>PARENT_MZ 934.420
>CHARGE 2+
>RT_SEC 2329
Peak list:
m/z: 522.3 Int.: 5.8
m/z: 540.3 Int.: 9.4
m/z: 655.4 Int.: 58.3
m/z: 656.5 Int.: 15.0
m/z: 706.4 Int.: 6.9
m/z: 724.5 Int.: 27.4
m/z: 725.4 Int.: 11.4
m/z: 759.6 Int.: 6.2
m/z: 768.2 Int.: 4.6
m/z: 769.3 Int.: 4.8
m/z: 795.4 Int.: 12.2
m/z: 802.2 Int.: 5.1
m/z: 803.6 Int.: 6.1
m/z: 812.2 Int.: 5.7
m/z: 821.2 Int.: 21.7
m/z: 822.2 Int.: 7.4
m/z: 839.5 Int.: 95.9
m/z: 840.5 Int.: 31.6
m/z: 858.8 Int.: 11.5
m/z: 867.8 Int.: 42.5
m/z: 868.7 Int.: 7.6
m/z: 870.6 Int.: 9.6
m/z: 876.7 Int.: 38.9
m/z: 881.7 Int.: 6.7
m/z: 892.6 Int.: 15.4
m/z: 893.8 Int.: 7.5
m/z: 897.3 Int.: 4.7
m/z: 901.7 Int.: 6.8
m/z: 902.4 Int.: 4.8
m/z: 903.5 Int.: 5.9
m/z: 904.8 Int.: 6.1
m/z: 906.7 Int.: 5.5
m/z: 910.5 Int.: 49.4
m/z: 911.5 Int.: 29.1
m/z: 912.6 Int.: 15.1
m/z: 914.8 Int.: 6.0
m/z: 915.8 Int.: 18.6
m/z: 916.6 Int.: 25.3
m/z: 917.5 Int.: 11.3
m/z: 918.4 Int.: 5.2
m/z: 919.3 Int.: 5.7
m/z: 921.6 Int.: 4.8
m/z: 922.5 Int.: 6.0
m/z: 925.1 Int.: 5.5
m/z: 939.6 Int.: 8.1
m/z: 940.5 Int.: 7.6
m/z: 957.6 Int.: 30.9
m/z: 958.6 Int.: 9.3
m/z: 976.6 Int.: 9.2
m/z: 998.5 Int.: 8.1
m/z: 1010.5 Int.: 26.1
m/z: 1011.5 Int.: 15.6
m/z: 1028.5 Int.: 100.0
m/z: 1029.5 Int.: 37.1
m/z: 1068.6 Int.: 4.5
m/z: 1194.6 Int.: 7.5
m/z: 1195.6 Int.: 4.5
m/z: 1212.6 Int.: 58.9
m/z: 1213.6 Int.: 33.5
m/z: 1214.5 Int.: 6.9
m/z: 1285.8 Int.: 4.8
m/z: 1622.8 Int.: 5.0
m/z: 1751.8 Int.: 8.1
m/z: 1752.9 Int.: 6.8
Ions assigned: {"y5-H2O": 540.3, "y6": 655.4, "y6 isotope": 656.5, "y7-H2O": 724.5, "y7-H2O isotope": 725.4, "y8": 839.5, "y8 isotope": 840.5, "y9": 910.5, "y9 isotope": 911.5, "parent-H2O++": 925.1, "b11-H2O": 939.6, "b11": 957.6, "b11 isotope": 958.6, "b12-H2O": 1010.5, "b12": 1028.5, "b12 isotope": 1029.5, "y11": 1068.6, "b14-H2O": 1194.6, "b14": 1212.6, "b14 isotope": 1213.6, "b19": 1751.8, "b19 isotope": 1752.9}
Likeliest peptide: LGGSPTN[Deamidated]GNSAAPSPPESEP isolated at M+1
Match probability: 0.75
Close rivals: LGGSPTNGN[Deamidated]SAAPSPPESEP isolated at M+1 (0.10)
Source protein: Diphosphoinositol polyphosphate phosphohydrolase 3-alpha (Nudt10, P0C027)
Protein's organism: Mus musculus

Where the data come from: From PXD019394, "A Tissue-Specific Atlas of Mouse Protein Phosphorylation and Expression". The origin of the sample is Mus musculus. Sample details: run type: fraction series; material: brain; extract: whole proteome, in-gel tryptic digest; fraction: 11. Enzyme: trypsin. MS2 spectra: CID, acquired on LTQ Orbitrap. Fragments were measured at unit resolution, so match them within 0.5 m/z.